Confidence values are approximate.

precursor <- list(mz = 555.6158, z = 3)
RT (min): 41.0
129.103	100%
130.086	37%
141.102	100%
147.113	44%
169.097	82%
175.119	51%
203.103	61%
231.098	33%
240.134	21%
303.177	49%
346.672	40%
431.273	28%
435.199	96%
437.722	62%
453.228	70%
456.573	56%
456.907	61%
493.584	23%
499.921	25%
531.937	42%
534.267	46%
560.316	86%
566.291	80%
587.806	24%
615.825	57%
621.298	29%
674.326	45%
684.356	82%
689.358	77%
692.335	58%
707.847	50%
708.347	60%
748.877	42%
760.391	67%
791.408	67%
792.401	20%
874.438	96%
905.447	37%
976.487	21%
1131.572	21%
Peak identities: 141.102: a2 | 169.097: b2 | 175.119: y1 | 303.177: y2 | 346.672: b7++ | 431.273: y3 | 435.199: b4 | 437.722: y7++ | 453.228: b9++ | 456.573: y12+++ | 456.907: y12+++ isotope | 534.267: b5 | 560.316: y4 | 566.291: y10++ | 615.825: y11++ | 621.298: b6 | 674.326: b7-H2O | 684.356: y12++ | 689.358: y5 | 692.335: b7 | 748.877: y13++ | 760.391: y6 | 791.408: b8 | 874.438: y7 | 905.447: b9 | 976.487: b10 | 1131.572: y10
Peptide matches: {"[Delta:H(2)C(2)]-AAEHVSAVNAEEKQR": "fairly high"}
Modifications: an acetaldehyde adduct on the N-terminus | Theoretical neutral mass: 1663.8278 Da | Error: -1.3 ppm | Share of listed intensity explained: 75% | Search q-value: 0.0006 | Species: Drosophila melanogaster | Precursor neutral mass: 1663.826 Da | Residues the ladder does not order: A1-A2

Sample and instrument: Sample: Drosophila melanogaster. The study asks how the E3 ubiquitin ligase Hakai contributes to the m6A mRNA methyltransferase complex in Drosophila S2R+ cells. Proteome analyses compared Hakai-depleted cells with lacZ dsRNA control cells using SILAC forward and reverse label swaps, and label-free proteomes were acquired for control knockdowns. Digestion: trypsin. Instrument: Q Exactive Plus, HCD.